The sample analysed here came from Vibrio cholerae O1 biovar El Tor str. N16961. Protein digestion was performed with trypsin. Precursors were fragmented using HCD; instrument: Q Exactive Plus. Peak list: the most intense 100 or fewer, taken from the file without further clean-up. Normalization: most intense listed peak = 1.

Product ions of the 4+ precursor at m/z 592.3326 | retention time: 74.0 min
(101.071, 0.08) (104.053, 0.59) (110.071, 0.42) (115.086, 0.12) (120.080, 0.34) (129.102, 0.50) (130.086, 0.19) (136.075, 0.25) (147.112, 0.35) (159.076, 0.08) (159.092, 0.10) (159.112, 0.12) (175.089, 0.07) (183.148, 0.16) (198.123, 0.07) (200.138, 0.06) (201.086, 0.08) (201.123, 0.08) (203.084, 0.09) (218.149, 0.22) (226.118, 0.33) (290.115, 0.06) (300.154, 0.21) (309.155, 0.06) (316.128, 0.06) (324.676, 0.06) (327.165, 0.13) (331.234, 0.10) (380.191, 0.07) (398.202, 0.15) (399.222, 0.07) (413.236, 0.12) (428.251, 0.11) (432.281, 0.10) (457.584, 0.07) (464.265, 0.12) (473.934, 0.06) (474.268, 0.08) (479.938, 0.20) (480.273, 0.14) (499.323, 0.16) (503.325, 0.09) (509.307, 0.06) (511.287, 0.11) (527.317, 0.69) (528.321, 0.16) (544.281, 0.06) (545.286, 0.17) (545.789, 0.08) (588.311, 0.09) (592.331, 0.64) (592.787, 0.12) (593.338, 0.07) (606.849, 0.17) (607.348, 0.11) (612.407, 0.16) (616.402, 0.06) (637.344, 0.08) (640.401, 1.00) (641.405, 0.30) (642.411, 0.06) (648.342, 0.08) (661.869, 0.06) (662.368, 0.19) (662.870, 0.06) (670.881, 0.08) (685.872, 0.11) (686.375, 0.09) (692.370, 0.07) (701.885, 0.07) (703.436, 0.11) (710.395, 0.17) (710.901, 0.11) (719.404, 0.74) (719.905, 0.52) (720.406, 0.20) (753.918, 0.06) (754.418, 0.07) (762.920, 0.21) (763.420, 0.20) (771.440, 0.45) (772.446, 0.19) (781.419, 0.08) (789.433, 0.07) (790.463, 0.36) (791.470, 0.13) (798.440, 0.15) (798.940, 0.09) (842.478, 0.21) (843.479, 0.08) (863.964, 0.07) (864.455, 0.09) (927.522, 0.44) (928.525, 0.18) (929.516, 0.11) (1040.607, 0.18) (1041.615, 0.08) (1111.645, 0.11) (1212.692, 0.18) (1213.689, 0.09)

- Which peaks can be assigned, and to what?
  y1 +K (147.112) | y2 +A (218.149) | y3 +L (331.234) | y4 +T (432.281) | y6 +IA (616.402) | y7 +S (703.436) | y8 +S (790.463) | y9 +H (927.522) | y9²⁺ (464.265) | y10 +I (1040.607) | y11 +A (1111.645) | y12 +T (1212.692) | y12²⁺ (606.849) | y13²⁺ +Q (670.881) | y14²⁺ +P (719.404) | y14³⁺ (479.938) | y15²⁺ +S (762.920) | y16²⁺ +A (798.440) | y17²⁺ +M (863.964) | b4 (428.251) | b5 +V (527.317) | b6 +I (640.401) | b7 +M (771.440) | b8 +A (842.478) | b9 +S (929.516) | y1-H2O (129.102) | y1-NH3 (130.086) | y2-H2O (200.138) | y2-NH3 (201.123) | y13-H2O²⁺ (661.869) | y13-NH3²⁺ (662.368) | y14-H2O²⁺ (710.395) | y15-H2O²⁺ (753.918) | y16-H2O²⁺ (789.433) | b5-H2O (509.307) | b7-NH3 (754.418) | a5 (499.323) | a6 (612.407) | precursor⁴⁺ (592.331) | internal AS (159.076) | internal MA-CO (175.089) | internal PQ-CO (198.123) | internal AE (201.086) | internal MA (203.084) | internal PQ (226.118) | internal MAS (290.115) | internal VAE (300.154) | internal PQT-H2O (309.155) | internal PQT (327.165) | internal PQTA (398.202) | internal VAEV (399.222) | internal AEVI (413.236) | internal PQTAI (511.287) | internal PQTAIH (648.342) | Imm-Q (101.071) | Imm-M (104.053) | Imm-H (110.071) | y14³⁺ isotope (480.273) | b5 isotope (528.321) | y12²⁺ isotope (607.348) | b6 isotope (641.405) | b6 2nd isotope (642.411) | y13-NH3²⁺ isotope (662.870) | y14-H2O²⁺ isotope (710.901) | y14²⁺ isotope (719.905) | y14²⁺ 2nd isotope (720.406) | y15²⁺ isotope (763.420) | b7 isotope (772.446) | y8 isotope (791.470) | y16²⁺ isotope (798.940) | b8 isotope (843.479) | y9 isotope (928.525) | y10 isotope (1041.615) | y12 isotope (1213.689)

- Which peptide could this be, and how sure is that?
  KVAEVIMASPQTAIHSSIATLAK
ID confidence: high